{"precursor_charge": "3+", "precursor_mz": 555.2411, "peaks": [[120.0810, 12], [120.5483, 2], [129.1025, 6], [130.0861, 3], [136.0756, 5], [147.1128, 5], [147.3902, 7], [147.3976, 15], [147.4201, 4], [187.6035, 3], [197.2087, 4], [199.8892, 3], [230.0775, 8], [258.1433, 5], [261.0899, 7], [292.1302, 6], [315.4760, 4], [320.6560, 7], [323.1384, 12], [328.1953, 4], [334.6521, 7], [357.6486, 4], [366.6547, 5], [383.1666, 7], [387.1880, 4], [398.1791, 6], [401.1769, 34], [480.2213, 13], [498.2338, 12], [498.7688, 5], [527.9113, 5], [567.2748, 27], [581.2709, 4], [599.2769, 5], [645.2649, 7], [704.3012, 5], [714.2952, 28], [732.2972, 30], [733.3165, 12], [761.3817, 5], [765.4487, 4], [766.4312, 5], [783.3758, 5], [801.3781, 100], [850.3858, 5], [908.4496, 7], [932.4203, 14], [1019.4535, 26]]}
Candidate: ERDPM(+15.99)SMSFYQEK
Certainty: 99%
Mods: oxidation on M5
Formula: C70H106N18O25S2
Theoretical neutral mass: 1662.7018 Da
Intensity explained: 74%
Measured neutral mass: 1662.701 Da
Residues the ladder does not order: E1-D3, S8-F9, Y10-E12
Ions assigned: 147.1128 is y1+, 567.2748 is y4+, 801.3781 is y6+, 932.4203 is y7+, 1019.4535 is y8+, 401.1769 is b3+, 498.2338 is b4+, 645.2649 is b5+, 323.1384 is b5++, 732.2972 is b6+, 366.6547 is b6++, 129.1025 is y1-H2O+, 130.0861 is y1-NH3+, 258.1433 is y2-H2O+, 387.1880 is y3-NH3+, 783.3758 is y6-H2O+, 383.1666 is b3-H2O+, 480.2213 is b4-H2O+, 581.2709 is b5-CH4SO+, 714.2952 is b6-H2O+, 357.6486 is b6-H2O++, 704.3012 is a6+, 292.1302 is internal YQ, 120.0810 is imm(F), 136.0756 is imm(Y)

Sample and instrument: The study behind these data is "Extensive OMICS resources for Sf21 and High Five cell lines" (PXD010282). Species in the dataset: Spodoptera frugiperda and Trichoplusia ni. Sample details: strain: High Five; material: cells; extract: tryptic peptides, high pH reversed-phase prefractionated; method: MaxQuant Andromeda peak list, HCD FTMS. Digestion: trypsin. Charge deconvolution was applied to those fragments whose charge was readable.